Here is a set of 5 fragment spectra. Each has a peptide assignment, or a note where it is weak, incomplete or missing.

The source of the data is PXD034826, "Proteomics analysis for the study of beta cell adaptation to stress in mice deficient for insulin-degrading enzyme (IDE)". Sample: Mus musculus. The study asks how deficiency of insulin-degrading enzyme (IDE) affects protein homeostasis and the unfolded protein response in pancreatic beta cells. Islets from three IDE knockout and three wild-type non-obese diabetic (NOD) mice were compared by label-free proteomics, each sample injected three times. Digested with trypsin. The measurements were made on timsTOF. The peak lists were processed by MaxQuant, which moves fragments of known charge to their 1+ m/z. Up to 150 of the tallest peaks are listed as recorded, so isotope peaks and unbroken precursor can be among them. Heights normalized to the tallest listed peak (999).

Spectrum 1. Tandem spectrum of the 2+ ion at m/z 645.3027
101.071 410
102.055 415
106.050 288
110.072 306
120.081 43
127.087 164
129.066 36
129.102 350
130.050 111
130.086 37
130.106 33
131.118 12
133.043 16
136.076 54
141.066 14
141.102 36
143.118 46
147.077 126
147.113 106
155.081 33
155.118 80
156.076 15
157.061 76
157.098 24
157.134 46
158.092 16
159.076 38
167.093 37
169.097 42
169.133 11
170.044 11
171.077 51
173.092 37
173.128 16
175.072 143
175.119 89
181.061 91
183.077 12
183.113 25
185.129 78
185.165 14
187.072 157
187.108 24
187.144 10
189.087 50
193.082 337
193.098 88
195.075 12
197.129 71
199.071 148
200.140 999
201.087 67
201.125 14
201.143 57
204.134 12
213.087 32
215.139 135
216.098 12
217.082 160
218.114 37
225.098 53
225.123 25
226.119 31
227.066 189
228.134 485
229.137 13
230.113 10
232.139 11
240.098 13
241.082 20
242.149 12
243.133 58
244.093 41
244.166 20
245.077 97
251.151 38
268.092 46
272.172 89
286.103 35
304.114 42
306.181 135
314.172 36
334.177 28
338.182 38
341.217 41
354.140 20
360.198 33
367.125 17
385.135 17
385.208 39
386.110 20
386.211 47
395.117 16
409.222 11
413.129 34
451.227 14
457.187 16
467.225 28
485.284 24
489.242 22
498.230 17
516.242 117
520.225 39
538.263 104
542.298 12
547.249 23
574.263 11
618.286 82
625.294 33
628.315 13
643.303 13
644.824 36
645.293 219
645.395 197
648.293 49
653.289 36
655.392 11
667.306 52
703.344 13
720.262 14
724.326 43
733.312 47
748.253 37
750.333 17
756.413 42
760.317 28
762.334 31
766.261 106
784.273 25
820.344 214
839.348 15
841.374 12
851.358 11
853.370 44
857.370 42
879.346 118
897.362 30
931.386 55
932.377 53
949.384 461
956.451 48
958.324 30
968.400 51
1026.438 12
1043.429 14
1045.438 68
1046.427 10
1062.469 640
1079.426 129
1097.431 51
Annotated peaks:
- y_1 +R, 175.12
- y_2 +G, 232.14
- y_3 +Q, 360.20
- y_4 +E, 489.24
- y_5 +E, 618.29
- y_6 +D, 733.31
- y_7 +S, 820.34
- y_8 +E, 949.38
- y_9 +I, 1062.47
- b_1 +(cam)-A, 129.07
- b_2 +V, 228.13
- b_3 +I, 341.22
- y_1-NH3, 158.09
- y_9-NH3, 1045.44
- a_1, 101.07
- a_2, 200.14
- Imm-E, 102.06
- a_2 M+1, 201.14
- b_2 M+1, 229.14
Candidates, best first:
1. (cam)-AVIESDEEQGR (75%)

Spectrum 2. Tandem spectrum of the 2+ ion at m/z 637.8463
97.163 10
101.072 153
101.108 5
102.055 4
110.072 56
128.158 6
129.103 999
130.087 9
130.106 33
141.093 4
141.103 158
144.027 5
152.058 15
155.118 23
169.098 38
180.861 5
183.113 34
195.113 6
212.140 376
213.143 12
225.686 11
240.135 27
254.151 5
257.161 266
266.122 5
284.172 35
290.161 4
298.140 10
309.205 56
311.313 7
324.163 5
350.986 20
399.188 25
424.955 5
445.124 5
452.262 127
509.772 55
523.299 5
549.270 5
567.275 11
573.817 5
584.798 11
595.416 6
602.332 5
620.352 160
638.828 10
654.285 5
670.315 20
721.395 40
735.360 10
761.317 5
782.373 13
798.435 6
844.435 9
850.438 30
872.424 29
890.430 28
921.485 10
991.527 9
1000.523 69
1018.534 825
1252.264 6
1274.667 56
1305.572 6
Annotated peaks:
- y_2 +HK, 284.17
- y_4 +PA, 452.26
- y_5 +A, 523.30
- y_6 +P, 620.35
- y_7 +T, 721.40
- y_8 +E, 850.44
- y_9 +A, 921.49
- y_10 +P, 1018.53
- y_10++, 509.77
- y_11++ +K, 573.82
- b_2 +(cam)-AK, 257.16
- b_10, 991.53
- y_1-H2O, 129.10
- y_1-NH3, 130.09
- y_10-H2O, 1000.52
- b_2-NH3, 240.14
- b_7-NH3, 735.36
- a_1, 101.07
- internal PA-CO, 141.10
- internal PA, 169.10
- internal PAE, 298.14
- internal PAET, 399.19
- internal PAETPA, 567.28
- Imm-K, 101.11
- Imm-E, 102.06
- Imm-H, 110.07
- y_1-H2O M+1, 130.11
Candidates, best first:
1. (cam)-AKPAETPAPAHK (50%)
2. AK(cam)PAETPAPAHK (20%)
Too few site-determining ions to place the modification firmly.

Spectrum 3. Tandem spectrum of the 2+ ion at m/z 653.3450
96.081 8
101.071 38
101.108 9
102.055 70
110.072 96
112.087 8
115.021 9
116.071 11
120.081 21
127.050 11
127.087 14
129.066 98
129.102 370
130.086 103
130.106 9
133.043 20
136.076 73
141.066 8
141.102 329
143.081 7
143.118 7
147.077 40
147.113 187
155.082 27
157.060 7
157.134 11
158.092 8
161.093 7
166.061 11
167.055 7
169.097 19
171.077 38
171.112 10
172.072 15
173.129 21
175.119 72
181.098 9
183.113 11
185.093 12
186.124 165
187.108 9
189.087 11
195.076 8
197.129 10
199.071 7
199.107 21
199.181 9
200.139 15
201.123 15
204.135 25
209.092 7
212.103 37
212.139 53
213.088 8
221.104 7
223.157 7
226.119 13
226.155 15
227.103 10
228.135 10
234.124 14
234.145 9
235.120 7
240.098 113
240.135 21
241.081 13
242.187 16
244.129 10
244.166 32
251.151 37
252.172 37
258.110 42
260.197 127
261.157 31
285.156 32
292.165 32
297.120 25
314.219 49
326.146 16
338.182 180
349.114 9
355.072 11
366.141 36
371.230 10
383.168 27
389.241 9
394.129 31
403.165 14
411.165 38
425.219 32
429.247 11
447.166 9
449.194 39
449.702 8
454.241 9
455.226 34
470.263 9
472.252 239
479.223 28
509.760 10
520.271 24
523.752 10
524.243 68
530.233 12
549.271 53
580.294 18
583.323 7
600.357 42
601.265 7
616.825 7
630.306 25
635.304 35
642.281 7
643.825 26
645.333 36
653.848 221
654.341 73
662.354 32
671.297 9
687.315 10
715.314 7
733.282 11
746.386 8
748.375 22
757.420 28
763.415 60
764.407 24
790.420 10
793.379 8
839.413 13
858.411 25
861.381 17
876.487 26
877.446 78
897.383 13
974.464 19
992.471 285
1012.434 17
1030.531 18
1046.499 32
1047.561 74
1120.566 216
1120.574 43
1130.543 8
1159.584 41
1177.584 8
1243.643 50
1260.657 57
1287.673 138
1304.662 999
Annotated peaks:
- y_1 +K, 147.11
- y_2 +L, 260.20
- y_3 +E, 389.24
- y_4 +C(cam), 549.27
- y_5 +I, 662.35
- y_6 +Q, 790.42
- y_7 +S, 877.45
- y_8 +D, 992.47
- y_9 +K, 1120.57
- b_1 +(cam)-K, 186.12
- b_2 +K, 314.22
- b_3 +D, 429.25
- b_6 +SQI, 757.42
- b_8 +C(cam)E, 1046.50
- b_8++, 523.75
- b_9 +L, 1159.58
- b_9++, 580.29
- y_1-H2O, 129.10
- y_1-NH3, 130.09
- y_2-H2O, 242.19
- y_3-H2O, 371.23
- y_5-NH3, 645.33
- y_8-H2O, 974.46
- internal IC(cam)E, 403.17
- Imm-Q, 101.07
- Imm-K, 101.11
- Imm-E, 102.06
- Imm-C(cam), 133.04
- y_1-H2O M+1, 130.11
Candidates, best first:
1. (cam)-KKDSQIC(cam)ELK (75%)
2. K(cam)KDSQIC(cam)ELK (15%)
Too few site-determining ions to place the modification firmly.

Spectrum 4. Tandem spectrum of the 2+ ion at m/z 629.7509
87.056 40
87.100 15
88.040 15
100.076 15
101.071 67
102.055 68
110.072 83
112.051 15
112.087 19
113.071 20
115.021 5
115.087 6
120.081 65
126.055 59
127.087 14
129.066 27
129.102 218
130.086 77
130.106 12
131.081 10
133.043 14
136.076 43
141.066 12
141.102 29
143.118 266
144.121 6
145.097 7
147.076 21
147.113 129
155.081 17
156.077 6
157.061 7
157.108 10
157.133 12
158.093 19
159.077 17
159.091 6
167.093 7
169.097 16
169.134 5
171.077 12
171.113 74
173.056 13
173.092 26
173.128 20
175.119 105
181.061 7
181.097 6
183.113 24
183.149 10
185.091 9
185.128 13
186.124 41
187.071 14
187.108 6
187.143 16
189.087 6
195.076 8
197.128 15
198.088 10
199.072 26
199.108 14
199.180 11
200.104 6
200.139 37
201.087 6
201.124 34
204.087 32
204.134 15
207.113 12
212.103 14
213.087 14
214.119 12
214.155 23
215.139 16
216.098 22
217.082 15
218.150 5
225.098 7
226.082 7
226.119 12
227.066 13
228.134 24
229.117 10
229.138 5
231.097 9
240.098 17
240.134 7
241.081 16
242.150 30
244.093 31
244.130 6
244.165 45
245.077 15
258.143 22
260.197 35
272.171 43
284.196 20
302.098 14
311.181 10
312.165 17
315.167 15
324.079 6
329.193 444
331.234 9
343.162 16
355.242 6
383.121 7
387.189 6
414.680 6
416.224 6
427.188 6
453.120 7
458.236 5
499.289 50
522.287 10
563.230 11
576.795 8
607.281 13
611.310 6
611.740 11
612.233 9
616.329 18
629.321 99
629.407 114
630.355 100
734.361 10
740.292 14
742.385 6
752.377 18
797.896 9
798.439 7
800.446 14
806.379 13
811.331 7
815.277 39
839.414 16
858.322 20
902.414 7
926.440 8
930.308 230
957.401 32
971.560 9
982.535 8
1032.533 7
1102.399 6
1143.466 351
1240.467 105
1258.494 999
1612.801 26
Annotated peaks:
- y_1 +R, 175.12
- y_2 +P, 272.17
- y_3 +G, 329.19
- y_5 +YD, 607.28
- y_8 +AGA, 806.38
- y_9 +E(na), 957.40
- y_11 +GE, 1143.47
- b_2 +DG, 173.06
- b_3 +E, 302.10
- b_4 +E(na), 453.12
- b_8, 815.28
- b_9 +D, 930.31
- y_1-H2O, 157.11
- y_1-NH3, 158.09
- y_3-H2O, 311.18
- y_3-NH3, 312.17
- y_4-NH3, 427.19
- y_11-H2O++, 563.23
- a_1, 88.04
- precursor, 1258.49
- internal AGA, 200.10
- Imm-E, 102.06
- Imm-R-NH3, 112.09
- Imm-Y, 136.08
Candidates, best first:
1. DGEEAGAYDGPR with a sodium ion in place of a proton (+21.982 Da); the site is not settled (90%)

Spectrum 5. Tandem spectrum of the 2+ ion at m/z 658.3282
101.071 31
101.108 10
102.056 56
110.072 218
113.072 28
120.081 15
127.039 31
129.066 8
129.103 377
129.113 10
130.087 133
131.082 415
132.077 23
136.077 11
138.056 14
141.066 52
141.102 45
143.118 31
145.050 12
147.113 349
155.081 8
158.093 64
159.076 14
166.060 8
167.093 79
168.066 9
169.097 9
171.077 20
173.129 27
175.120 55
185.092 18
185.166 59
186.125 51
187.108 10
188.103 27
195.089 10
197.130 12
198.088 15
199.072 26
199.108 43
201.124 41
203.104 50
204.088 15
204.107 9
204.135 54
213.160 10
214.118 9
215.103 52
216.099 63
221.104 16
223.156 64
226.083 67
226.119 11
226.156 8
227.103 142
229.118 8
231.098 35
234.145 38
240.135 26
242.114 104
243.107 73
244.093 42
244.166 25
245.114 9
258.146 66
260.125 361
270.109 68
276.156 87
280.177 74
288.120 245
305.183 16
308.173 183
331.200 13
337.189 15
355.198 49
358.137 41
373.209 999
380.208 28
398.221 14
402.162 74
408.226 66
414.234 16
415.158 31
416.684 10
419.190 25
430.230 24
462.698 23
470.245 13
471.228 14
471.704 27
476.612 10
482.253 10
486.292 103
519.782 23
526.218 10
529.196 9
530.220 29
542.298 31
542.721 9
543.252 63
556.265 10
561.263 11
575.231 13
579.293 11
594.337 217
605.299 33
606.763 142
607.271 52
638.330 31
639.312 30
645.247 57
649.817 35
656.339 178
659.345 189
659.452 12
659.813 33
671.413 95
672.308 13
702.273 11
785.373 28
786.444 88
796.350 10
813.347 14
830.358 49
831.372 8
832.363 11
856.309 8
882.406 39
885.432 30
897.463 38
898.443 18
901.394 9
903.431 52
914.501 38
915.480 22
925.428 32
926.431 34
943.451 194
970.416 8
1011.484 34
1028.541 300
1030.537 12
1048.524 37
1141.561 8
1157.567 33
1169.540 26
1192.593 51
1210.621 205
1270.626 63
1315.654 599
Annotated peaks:
- y_1 +K, 147.11
- y_2 +E, 276.16
- y_3 +P, 373.21
- y_4 +I, 486.29
- y_6 +GK, 671.41
- y_7 +D, 786.44
- y_8 +Q, 914.50
- y_9 +N, 1028.54
- y_10 +E, 1157.57
- y_10++, 579.29
- b_1 +(cam)-T, 159.08
- b_2 +E, 288.12
- b_3 +N, 402.16
- b_4 +Q, 530.22
- b_5 +D, 645.25
- b_6 +G, 702.27
- b_7 +K, 830.36
- b_8 +I, 943.45
- b_10 +PE, 1169.54
- y_1-H2O, 129.10
- y_1-NH3, 130.09
- y_2-H2O, 258.15
- y_3-H2O, 355.20
- y_8-NH3, 897.46
- b_2-H2O, 270.11
- b_7-NH3, 813.35
- b_8-H2O, 925.43
- b_8-NH3, 926.43
- a_1, 131.08
- a_2, 260.13
- precursor-NH3++, 649.82
- precursor, 1315.65
- internal GK, 186.13
- internal PE-CO, 199.11
- internal EN-CO, 216.10
- internal EN-H2O, 226.08
- internal PE, 227.10
- internal EN, 244.09
- internal NQD, 358.14
- internal DGKI, 414.23
- internal NQDG, 415.16
- Imm-Q, 101.07
- Imm-K, 101.11
- Imm-E, 102.06
Candidates, best first:
1. (cam)-TENQDGKIPEK (85%)
Error: +0.2 ppm
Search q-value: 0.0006